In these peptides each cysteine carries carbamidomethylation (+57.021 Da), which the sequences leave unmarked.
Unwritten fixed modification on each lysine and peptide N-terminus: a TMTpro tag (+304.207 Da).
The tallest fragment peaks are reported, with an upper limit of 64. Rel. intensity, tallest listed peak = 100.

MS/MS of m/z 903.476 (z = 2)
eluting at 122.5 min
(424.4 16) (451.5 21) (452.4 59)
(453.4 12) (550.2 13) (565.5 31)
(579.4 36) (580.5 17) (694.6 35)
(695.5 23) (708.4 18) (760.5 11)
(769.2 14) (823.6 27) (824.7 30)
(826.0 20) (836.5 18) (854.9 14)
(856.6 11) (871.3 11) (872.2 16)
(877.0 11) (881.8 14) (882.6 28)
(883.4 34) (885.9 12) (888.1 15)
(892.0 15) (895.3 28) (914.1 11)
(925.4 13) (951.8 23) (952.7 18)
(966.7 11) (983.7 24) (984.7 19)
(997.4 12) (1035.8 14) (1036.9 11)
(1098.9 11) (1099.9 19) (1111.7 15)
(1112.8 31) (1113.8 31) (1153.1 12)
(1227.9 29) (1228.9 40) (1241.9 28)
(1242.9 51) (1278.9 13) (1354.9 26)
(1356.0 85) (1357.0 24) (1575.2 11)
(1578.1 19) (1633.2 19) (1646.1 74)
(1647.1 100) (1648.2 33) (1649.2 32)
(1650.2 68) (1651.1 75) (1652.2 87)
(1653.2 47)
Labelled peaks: 451.5 is y3; 579.4 is y4; 708.4 is y5; 983.7 is y7; 1112.8 is y8; 1241.9 is y9; 1354.9 is y10; 452.4 is b1; 565.5 is b2; 694.6 is b3; 823.6 is b4; 951.8 is b5; 1098.9 is b6; 1227.9 is b7; 1356.0 is b8; 966.7 is y7-NH3; 424.4 is a1; 453.4 is b1+i; 580.5 is y4+i; 1357.0 is b8+i
Hits:
- FIEEQFEQYLR: very high
Bonds covered: 8 of 10
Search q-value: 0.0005
Source protein: Septin-1 (SEPTIN1, Q8WYJ6)
Location: 114-124
Organism: Homo sapiens
Observed mass: 1804.937 Da

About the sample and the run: Species sampled: Homo sapiens. The study maps protein targets of stereochemically defined, alkyne-tagged tryptoline acrylamide electrophiles (stereoprobes) in human cancer cells. It combines protein-directed and cysteine-directed activity-based protein profiling of compound-treated cells. Each run appears to combine several compound treatments in one multiplexed sample. Conditions of this sample: strain: Ramos; material: cells. The peptides result from digestion with trypsin. MS/MS fragmentation: CID. Fragments were measured at unit resolution, so match them within 0.5 m/z.